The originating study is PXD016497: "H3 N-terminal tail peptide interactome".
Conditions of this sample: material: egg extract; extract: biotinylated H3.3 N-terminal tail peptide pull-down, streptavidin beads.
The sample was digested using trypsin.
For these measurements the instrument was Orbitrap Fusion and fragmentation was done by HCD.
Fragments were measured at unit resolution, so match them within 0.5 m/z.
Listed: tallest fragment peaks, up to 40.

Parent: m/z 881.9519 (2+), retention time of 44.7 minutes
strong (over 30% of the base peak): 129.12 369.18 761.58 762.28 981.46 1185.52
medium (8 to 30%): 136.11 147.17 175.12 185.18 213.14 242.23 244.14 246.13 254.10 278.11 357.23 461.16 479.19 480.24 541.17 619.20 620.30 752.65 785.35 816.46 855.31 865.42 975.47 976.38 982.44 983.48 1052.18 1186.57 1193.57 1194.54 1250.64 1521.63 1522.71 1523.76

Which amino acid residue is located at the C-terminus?
Arginine, symbol R.

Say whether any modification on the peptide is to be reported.
No, nothing to report.

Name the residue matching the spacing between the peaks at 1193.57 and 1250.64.
Delta = 57.07; match: glycine (G) (residue mass 57.02).

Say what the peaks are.
| m/z | ion |
|---|---|
| 175.12 | y1 +R |
| 369.18 | y3 +PP |
| 785.35 | y7 |
| 981.46 | y9 +PV |
| 1193.57 | y11 +PD |
| 1250.64 | y12 +G |
| 1521.63 | y15 +PSS |
| 761.58 | y15^2+ |
| 242.23 | b2 +LQ |
| 1194.54 | b12 |
| 254.10 | y2-H2O |
| 816.46 | y16-H2O^2+ |
| 982.44 | y9 isotope |
| 1522.71 | y15 isotope |

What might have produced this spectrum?
LQPSSGPDPVSESLPPR - 99%

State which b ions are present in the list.
b2 and b12.

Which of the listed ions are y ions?
y1, y3, y7, y9, y11, y12 and y15.